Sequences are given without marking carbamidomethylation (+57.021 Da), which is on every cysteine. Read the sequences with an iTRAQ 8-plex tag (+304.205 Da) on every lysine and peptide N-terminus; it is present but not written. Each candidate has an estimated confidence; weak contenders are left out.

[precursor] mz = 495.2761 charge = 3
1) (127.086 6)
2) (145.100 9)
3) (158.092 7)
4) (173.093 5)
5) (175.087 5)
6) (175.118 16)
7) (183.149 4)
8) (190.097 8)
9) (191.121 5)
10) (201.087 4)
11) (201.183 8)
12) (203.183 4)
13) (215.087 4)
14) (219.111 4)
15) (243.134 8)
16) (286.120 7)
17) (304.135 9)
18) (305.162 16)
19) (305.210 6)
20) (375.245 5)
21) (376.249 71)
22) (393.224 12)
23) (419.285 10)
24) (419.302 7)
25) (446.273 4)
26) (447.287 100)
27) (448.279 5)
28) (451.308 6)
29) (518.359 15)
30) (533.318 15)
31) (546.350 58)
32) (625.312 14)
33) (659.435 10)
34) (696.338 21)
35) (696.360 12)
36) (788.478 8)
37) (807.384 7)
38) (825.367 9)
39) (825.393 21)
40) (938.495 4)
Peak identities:
175.12: y1 +R
393.22: y3 +AF
625.31: y5 +MT
825.39: y7 +EA
376.25: b1 +A
447.29: b2 +A
546.35: b3 +V
659.44: b4 +L
788.48: b5 +E
158.09: y1-NH3
305.16: y2-NH3
807.38: y7-H2O
419.29: a2
518.36: a3
173.09: TA internal
201.09: EA internal
219.11: AF internal
243.13: LE internal
305.21: tag ion
Candidate sequences:
* AAVLEAMTAFR, 0.99
Modifications: only the fixed ones | Molecular formula: C59[13C]7H110N17[15N]O18S | Monoisotopic mass: 1482.8171 Da | Share of listed intensity explained: 71% | Bonds covered: 8 of 10 | Source protein: Delta-aminolevulinic acid dehydratase (ALAD, A0ABI7XYL0) | Position in protein: 298-308 | Taxon: Felis catus | Observed mass: 1482.806 Da | Order taken from the database: M7-T8, A9-F10

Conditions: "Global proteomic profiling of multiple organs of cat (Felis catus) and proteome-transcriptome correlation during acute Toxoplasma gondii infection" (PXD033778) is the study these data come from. The sample comes from Felis catus. Cats were orally infected with Toxoplasma gondii PRU cysts or given PBS, and six organs were harvested on day 7 post-infection. iTRAQ 8-plex proteomics compared infected and control cats in each organ. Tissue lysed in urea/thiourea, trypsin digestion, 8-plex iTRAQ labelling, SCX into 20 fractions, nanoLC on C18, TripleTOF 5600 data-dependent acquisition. Sample conditions: time: 7 days post-infection. The protein sample was treated with trypsin for digestion. The instrument was TripleTOF 5600.